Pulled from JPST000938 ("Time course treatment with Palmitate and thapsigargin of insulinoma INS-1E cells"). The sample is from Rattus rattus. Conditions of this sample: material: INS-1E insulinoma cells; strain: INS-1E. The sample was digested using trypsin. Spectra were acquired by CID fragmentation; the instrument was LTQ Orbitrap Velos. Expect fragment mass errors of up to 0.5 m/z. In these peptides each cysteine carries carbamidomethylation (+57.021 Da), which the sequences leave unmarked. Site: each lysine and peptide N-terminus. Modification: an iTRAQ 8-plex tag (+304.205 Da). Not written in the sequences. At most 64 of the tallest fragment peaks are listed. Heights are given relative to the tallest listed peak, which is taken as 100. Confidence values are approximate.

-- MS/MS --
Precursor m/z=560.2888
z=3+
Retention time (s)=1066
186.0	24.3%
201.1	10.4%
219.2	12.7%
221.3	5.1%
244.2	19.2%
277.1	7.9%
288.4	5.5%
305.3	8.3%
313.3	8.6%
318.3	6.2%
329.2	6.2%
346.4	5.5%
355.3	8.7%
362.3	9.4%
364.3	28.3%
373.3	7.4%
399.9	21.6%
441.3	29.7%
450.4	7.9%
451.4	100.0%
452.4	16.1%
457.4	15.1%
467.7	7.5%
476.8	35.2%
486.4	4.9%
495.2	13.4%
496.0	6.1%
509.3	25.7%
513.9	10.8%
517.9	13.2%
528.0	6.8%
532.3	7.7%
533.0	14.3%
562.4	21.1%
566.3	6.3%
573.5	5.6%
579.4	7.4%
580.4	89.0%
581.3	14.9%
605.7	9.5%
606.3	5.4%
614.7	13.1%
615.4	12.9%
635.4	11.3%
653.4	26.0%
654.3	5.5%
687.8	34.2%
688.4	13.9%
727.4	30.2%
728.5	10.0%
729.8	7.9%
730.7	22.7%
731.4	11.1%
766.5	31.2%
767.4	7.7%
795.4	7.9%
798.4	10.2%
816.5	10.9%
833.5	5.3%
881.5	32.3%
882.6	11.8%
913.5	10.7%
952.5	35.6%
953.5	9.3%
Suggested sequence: GM(+15.99)GSLDAM(+15.99)EK (confident)
Modified residues: oxidation on M2 and oxidation on M8 | Molecular formula: C55[13C]14H119N17[15N]2O24S2 | Error: -4.8 ppm | Matched intensity: 64% | Bonds covered: 9 of 9 | Protein match: Inosine-5'-monophosphate dehydrogenase 1 (Impdh1, D3ZLZ7) | Observed mass: 1677.845 Da
Identified fragments: 451.4 (y1), 580.4 (y2), 952.5 (b7), 476.8 (b7^2+), 881.5 (b6), 766.5 (b5), 727.4 (y3), 441.3 (b6^2+), 364.3 (y3^2+), 653.4 (b4), 509.3 (b2), 399.9 (y4^2+), 562.4 (y2-18), 452.4 (y1 iso1), 457.4 (y5^2+), 581.3 (y2 iso1), 614.7 (b9^2+), 882.6 (b6 iso1), 635.4 (b4-18), 513.9 (y6^2+), 913.5 (y5), 798.4 (y4), 728.5 (y3 iso1), 362.3 (b1), 953.5 (b7 iso1), 767.4 (b5 iso1), 566.3 (b3), 654.3 (b4 iso1)